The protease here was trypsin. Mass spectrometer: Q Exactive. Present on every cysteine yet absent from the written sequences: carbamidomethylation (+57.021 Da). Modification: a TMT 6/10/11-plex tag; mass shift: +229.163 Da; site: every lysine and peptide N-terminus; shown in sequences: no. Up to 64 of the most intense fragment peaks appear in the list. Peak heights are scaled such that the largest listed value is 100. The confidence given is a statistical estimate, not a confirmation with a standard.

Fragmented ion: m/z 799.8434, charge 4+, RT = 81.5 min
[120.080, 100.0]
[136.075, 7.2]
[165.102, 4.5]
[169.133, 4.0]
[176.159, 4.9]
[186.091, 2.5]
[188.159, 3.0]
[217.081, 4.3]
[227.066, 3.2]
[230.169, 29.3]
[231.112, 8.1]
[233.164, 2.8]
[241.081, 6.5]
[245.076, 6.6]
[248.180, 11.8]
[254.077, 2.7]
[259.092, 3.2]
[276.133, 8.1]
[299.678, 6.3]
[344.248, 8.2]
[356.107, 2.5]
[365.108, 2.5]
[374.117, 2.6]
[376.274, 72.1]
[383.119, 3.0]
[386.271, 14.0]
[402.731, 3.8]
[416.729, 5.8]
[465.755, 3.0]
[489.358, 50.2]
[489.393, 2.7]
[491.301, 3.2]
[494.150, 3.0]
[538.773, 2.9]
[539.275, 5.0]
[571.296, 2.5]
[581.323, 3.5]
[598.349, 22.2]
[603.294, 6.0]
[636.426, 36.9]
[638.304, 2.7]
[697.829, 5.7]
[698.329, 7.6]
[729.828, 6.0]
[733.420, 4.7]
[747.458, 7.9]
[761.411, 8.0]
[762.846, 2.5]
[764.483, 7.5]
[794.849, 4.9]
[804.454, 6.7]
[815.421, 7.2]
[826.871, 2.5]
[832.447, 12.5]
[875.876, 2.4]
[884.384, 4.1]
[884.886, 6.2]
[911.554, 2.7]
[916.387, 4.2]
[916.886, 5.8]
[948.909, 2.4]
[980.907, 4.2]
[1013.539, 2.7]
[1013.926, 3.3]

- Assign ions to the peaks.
  376.274 (y1) | 489.358 (y2) | 636.426 (y3) | 764.483 (y4) | 911.554 (y5) | 386.271 (b1) | 598.349 (b3) | 299.678 (b3++) | 761.411 (b4) | 832.447 (b5) | 416.729 (b5++) | 538.773 (b7++) | 603.294 (b8++) | 747.458 (y4-NH3) | 581.323 (b3-NH3) | 815.421 (b5-NH3) | 733.420 (a4) | 804.454 (a5) | 217.081 (internal-DE-CO) | 227.066 (internal-DE-H2O) | 241.081 (internal-EE-H2O) | 245.076 (internal-DE) | 259.092 (internal-EE) | 276.133 (internal-FQ) | 356.107 (internal-DEE-H2O) | 374.117 (internal-DEE) | 120.080 (F immonium) | 136.075 (Y immonium) | 230.169 (intact tag)

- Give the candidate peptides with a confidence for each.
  {"RPDYAPM(ox)ES(ph)S(ph)DEEDEEFQFIK": "secure, 99%"}

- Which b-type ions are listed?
  b1, b3, b4, b5, b7 and b8.

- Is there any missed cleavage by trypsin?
  No missed sites.